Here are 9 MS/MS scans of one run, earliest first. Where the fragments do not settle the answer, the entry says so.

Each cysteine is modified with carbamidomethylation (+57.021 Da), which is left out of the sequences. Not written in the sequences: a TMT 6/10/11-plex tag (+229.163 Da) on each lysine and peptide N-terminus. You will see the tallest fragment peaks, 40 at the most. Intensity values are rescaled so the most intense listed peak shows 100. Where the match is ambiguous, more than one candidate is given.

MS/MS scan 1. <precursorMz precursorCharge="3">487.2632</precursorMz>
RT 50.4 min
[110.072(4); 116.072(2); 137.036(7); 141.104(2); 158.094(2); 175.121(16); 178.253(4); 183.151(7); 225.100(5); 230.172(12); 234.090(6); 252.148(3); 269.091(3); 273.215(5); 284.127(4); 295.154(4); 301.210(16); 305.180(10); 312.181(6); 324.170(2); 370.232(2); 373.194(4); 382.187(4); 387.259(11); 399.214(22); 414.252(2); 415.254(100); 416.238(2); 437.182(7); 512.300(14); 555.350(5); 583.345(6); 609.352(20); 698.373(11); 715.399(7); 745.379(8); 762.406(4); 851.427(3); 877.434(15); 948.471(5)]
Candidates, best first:
1) ANPADH[Oxidation]PLSHR (probable)
Molecular formula: C59[13C]4H99N20[15N]O19
Precursor error: +10.1 ppm
Share of listed intensity explained: 82%
Bond coverage: 8 of 10
Source protein: Ni/Fe-hydrogenase, b-type cytochrome subunit (Dhaf_2741, B8FWF5)
Organism: Desulfitobacterium hafniense
Assignments:
110.07: imm H
158.09: y1-NH3
175.12: y1
225.10: internal SH
230.17: tag ion
269.09: internal DH[Oxidation]
273.22: a1
284.13: internal PAD
295.15: y2-NH3
301.21: b1
305.18: y5^2
312.18: y2
373.19: y6-NH3^2
382.19: y3-NH3
387.26: a2
399.21: y3
415.25: b2
437.18: internal PADH[Oxidation]
555.35: a4
583.35: b4
609.35: y5
698.37: b5
745.38: y6-NH3
762.41: y6
851.43: b6
877.43: y7

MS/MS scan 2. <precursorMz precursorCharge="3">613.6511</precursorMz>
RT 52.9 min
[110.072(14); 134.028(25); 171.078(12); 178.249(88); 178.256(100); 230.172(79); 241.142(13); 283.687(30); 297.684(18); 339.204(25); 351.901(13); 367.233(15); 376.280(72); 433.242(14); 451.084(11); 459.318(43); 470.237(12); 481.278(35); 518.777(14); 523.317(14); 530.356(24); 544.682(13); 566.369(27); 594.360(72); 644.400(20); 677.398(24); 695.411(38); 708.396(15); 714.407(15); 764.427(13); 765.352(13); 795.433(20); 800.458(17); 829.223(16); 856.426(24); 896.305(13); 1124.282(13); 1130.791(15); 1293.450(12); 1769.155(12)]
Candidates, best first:
1) HGGLTCTSSNAM[Oxidation]K via the M+1 peak (favoured)
2) HGGLTCTSSN[Deamidated]AM[Oxidation]K (outside chance)
The extra dalton could be deamidation or an isotope peak.
Source protein: Quinolinate synthase (nadA, B8FY93)
Organism: Desulfitobacterium hafniense
Assignments under the best match:
110.07: imm H
230.17: tag ion
241.14: b3^2
297.68: b4^2
339.20: b5-H2O^2
367.23: b1
376.28: y1
459.32: y2-CH4SO
481.28: b3
523.32: y2
530.36: y3-CH4SO
566.37: a4
594.36: b4
644.40: y4-CH4SO
677.40: b5-H2O
695.41: b5
708.40: y4
795.43: y5

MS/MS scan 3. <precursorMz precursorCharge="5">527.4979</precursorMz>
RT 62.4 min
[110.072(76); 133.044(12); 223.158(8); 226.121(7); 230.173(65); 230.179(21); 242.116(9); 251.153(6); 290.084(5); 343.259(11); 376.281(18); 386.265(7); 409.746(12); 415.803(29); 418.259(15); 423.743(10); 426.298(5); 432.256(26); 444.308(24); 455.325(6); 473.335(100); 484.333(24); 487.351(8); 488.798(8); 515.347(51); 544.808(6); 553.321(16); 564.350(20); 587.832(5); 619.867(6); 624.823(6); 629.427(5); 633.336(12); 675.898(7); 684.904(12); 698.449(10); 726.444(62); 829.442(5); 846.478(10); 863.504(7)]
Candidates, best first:
1) LTAPNHIECP[Oxidation]QCHKPK (favoured)
Assignments:
110.07: imm H
133.04: imm C(cam)
223.16: internal HI-CO
230.17: tag ion
242.12: internal P[Oxidation]Q
251.15: internal HI
290.08: internal EC
343.26: b1
376.28: y1
415.80: y3^2
423.74: b6-NH3^2
426.30: b2-H2O
432.26: b6^2
444.31: b2
455.33: y2-H2O
473.34: y2
484.33: y4^2
487.35: a3
488.80: b7^2
515.35: b3
544.81: b8-NH3^2
553.32: b8^2
564.35: y5^2
619.87: y6-NH3^2
624.82: b9-NH3^2
633.34: b9^2
684.90: y7^2
698.45: a5
726.44: b5
829.44: y9^2
846.48: b6-NH3
863.50: b6

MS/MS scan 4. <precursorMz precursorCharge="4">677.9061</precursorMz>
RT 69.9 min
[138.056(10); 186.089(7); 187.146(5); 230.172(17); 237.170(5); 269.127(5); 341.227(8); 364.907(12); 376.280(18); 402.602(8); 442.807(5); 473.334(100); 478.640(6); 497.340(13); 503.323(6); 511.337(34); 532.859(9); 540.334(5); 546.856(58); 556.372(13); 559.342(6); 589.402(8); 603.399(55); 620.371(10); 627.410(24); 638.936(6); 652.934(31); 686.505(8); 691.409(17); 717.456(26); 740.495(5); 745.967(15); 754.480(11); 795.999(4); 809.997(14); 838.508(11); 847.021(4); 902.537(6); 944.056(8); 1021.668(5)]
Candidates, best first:
1) VKPTHALVEGQGQTIAM[Oxidation]PK (secure)
Molecular formula: C112[13C]12H209N28[15N]3O33S
Precursor error: +10.7 ppm
Share of listed intensity explained: 87%
Bond coverage: 15 of 18
Source protein: Fumarylacetoacetate (FAA) hydrolase (Dhaf_1979, B8FRA4)
Organism: Desulfitobacterium hafniense
Assignments:
186.09: internal GQ
230.17: tag ion
237.17: y2^2
341.23: b5^3
364.91: b6^3
376.28: y1
402.60: b7^3
442.81: b4^2
473.33: y2
478.64: b9^3
511.34: b5^2
540.33: b11^3
546.86: b6^2
556.37: y3-CH4SO
559.34: b12^3
603.40: b7^2
620.37: y3
627.41: y4-CH4SO
652.93: b8^2
686.51: b2
691.41: y4
717.46: b9^2
740.50: y5-CH4SO
745.97: b10^2
810.00: b11^2
838.51: b12^2
902.54: b13^2
944.06: b14-H2O^2
1021.67: b5

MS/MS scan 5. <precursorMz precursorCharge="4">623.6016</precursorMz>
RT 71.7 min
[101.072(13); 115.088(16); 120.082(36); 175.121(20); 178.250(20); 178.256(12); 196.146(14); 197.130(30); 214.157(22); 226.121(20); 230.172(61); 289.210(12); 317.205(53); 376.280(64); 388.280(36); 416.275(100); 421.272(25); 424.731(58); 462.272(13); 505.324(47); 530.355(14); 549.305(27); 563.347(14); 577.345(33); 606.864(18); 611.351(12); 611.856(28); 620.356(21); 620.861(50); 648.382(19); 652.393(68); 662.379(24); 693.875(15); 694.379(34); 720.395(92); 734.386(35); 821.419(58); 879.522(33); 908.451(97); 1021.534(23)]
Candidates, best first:
1) H[Oxidation]TKPSQSM[Oxidation]PQGGIFEK (favoured)
Assignments:
101.07: imm Q
120.08: imm F
230.17: tag ion
376.28: y1
421.27: b3^2
505.32: y2
577.35: b6^2
611.86: b7-H2O^2
620.86: b7^2
652.39: y3
694.38: b8^2
734.39: b9-NH3^2
879.52: y6

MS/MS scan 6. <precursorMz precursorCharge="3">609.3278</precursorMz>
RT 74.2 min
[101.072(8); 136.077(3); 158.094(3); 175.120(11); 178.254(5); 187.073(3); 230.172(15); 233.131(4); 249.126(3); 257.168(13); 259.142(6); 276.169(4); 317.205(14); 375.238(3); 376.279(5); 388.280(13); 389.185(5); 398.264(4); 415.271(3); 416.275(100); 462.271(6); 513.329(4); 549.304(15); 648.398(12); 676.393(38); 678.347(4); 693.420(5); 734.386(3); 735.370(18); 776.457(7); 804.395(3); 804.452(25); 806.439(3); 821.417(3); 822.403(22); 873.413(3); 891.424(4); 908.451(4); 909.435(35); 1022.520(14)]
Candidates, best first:
1) SVPYQLSSGQ[Deamidated]SSVTR (secure)
Molecular formula: C75[13C]4H129N20[15N]O28
Precursor error: +10.7 ppm
Share of listed intensity explained: 88%
Bond coverage: 14 of 14
Source protein: Putative cell wall binding repeat 2-containing protein (Dhaf_4483, B8FWI6)
Organism: Desulfitobacterium hafniense
Assignments:
101.07: imm Q
136.08: imm Y
158.09: y1-NH3
175.12: y1
187.07: internal GQ[Deamidated]
230.17: tag ion
259.14: y2-NH3
276.17: y2
317.21: b1
375.24: y3
388.28: a2
389.19: internal PYQ
398.26: b2-H2O
416.28: b2
462.27: y4
513.33: b3
549.30: y5
648.40: a4
676.39: b4
678.35: y6
735.37: y7
776.46: a5
804.40: y8-H2O
804.45: b5
822.40: y8
891.42: y9-H2O
909.44: y9
1022.52: y10

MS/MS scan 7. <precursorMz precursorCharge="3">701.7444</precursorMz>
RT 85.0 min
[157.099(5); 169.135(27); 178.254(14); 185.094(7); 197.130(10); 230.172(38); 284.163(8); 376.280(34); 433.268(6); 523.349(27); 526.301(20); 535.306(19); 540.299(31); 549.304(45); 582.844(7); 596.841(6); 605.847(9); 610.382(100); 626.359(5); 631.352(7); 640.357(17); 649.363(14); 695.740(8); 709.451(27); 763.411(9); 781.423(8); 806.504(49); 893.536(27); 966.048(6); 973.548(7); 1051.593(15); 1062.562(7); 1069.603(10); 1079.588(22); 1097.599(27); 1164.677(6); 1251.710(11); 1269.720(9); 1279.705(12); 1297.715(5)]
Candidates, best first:
1) QRP[Oxidation]NGIGEISPVSFK (favoured)
Assignments:
157.10: internal SP-CO
169.14: internal PV-CO
185.09: internal SP
197.13: internal PV
230.17: tag ion
284.16: internal SPV
376.28: y1
523.35: y2
540.30: b8-H2O^2
549.30: b8^2
605.85: b9^2
610.38: y3
640.36: b10-H2O^2
649.36: b10^2
695.74: p-H2O^3
709.45: y4
781.42: b5-NH3
806.50: y5
893.54: y6
1069.60: a8
1079.59: b8-H2O
1097.60: b8
1269.72: a10
1279.71: b10-H2O
1297.72: b10

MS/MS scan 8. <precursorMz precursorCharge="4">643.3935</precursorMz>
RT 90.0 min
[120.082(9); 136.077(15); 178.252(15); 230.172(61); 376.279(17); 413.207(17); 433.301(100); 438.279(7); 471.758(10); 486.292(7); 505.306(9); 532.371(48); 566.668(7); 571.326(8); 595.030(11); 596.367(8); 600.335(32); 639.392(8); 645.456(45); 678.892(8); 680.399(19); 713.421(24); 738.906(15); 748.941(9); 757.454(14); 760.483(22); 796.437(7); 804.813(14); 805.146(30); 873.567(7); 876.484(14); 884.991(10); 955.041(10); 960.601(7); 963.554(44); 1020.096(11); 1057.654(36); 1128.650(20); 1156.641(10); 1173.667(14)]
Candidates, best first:
1) W[Oxidation]RPGAETLKPSLDLVGK (uncertain)
2) WRP[Oxidation]GAETLKPSLDLVGK (outside chance)
The site of the modification is ambiguous.
Assignments under the best match:
230.17: tag ion
376.28: y1
413.21: internal PSLD
433.30: y2
471.76: b6^2
505.31: b9^3
532.37: y3
566.67: b11^3
571.33: b2-NH3
645.46: y4
680.40: b14^3
713.42: b15^3
748.94: b9-NH3^2
757.45: b9^2
760.48: y5
796.44: b5-NH3
873.57: y6
955.04: b13-NH3^2
960.60: y7
963.55: b13^2
1020.10: b14^2
1057.65: y8
1128.65: a8
1156.64: b8

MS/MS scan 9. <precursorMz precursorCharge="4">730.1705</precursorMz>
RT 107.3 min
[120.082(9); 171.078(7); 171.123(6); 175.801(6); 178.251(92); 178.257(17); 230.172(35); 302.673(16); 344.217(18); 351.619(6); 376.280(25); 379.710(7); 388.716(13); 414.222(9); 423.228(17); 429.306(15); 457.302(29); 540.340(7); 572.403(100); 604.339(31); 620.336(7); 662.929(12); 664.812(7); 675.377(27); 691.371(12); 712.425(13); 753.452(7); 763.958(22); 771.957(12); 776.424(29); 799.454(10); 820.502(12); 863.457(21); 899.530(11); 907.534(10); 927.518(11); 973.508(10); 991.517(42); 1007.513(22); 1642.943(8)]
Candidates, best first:
1) NLM[Dioxidation]ATSQIGTLSDFTFKPVK (probable)
Molecular formula: C123[13C]12H220N27[15N]3O38S
Precursor error: +9.9 ppm
Share of listed intensity explained: 44%
Bond coverage: 11 of 19
Source protein: Putative cell wall binding repeat 2-containing protein (Dhaf_4483, B8FWI6)
Organism: Desulfitobacterium hafniense
Assignments:
120.08: imm F
230.17: tag ion
344.22: b1
376.28: y1
429.31: a2
457.30: b2
572.40: y3
620.34: b3
662.93: y7^2
691.37: b4
753.45: internal FTFK
763.96: y9^2
820.50: y10^2
899.53: y12^2
1007.51: b7

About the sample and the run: The sample derives from Desulfitobacterium hafniense DCB-2. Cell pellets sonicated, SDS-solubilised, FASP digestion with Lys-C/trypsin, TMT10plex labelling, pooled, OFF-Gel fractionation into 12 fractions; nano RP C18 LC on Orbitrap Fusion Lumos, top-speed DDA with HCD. The sample: strain: DCB-2; material: cells; extract: OFF-Gel peptide fraction; fraction: 11. Digestion enzyme: trypsin. Acquisition details: instrument Orbitrap Fusion Lumos, fragmentation HCD.